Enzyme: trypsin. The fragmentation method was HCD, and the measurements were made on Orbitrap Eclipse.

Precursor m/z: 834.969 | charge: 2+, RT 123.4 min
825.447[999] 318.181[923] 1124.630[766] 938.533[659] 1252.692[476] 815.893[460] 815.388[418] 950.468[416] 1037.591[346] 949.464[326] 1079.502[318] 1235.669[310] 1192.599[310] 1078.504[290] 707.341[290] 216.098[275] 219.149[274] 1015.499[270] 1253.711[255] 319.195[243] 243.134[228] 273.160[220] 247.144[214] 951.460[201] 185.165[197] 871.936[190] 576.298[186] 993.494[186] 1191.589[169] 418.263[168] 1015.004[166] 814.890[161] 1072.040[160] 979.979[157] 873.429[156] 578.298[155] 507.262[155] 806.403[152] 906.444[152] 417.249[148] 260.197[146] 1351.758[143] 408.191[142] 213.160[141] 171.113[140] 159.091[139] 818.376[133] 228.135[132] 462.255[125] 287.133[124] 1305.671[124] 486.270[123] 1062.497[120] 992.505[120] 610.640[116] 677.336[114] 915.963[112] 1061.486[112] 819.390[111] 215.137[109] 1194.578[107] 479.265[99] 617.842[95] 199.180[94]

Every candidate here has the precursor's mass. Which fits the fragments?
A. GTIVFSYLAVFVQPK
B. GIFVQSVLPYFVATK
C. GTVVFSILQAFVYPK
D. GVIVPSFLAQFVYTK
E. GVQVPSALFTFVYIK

Answer: B, GIFVQSVLPYFVATK. b and y ions that find a matching peak: 0 for A, 11 for B, 0 for C, 0 for D and 1 for E.

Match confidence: secure
Ion assignments: 825.447 is y7, 318.181 is b3, 1124.630 is y10, 938.533 is y8, 1252.692 is y11, 1037.591 is y9, 1235.669 is y11-NH3, 319.195 is y3, 418.263 is y4, 578.298 is int. PYFVA, 507.262 is int. PYFV, 417.249 is b4, 1351.758 is y12, 408.191 is int. PYF, 171.113 is b2, 617.842 is y11-H2O^2